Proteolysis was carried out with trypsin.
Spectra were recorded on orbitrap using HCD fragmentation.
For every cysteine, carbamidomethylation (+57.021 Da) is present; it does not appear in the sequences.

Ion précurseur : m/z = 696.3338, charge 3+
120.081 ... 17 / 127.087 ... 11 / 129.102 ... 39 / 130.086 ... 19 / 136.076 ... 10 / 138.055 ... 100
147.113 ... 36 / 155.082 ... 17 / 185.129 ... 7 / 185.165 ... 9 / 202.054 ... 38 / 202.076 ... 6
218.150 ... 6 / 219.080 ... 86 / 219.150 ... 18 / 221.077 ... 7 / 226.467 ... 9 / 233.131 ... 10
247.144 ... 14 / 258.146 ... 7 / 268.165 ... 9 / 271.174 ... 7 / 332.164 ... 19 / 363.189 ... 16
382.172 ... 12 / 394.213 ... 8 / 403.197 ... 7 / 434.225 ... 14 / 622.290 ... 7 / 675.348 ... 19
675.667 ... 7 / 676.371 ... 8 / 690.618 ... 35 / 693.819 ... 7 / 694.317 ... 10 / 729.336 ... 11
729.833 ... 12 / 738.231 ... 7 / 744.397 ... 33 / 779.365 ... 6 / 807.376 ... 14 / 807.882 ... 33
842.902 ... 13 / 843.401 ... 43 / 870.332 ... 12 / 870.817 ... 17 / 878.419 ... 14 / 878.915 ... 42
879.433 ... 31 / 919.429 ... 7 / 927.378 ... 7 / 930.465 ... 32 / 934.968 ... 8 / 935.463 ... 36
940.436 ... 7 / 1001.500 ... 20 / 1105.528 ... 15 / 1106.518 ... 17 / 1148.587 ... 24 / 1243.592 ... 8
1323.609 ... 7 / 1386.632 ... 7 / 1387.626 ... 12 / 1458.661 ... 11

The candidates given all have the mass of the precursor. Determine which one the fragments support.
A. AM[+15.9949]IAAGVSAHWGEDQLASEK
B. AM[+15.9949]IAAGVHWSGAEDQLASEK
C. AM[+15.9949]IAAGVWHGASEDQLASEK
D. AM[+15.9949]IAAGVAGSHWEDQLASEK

D, i.e. AM[+15.9949]IAAGVAGSHWEDQLASEK. Number of matched b and y ions: 12 for A, 12 for B, 12 for C and 15 for D.

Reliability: firm
What each peak is: 129.10 y1-H2O | 130.09 y1-NH3 | 147.11 y1 | 155.08 b2-CH4SO | 219.08 b2 | 258.15 y2-H2O | 268.17 b3-CH4SO | 332.16 b3 | 363.19 y3 | 403.20 b4 | 434.23 y4 | 693.82 y12(2+) | 694.32 y12(2+) iso1 | 729.34 y13(2+) | 729.83 y13(2+) iso1 | 807.38 y15(2+) | 842.90 y16(2+) | 878.42 y17(2+) | 919.43 y8 | 934.97 y18(2+) | 1105.53 y9 | 1386.63 y12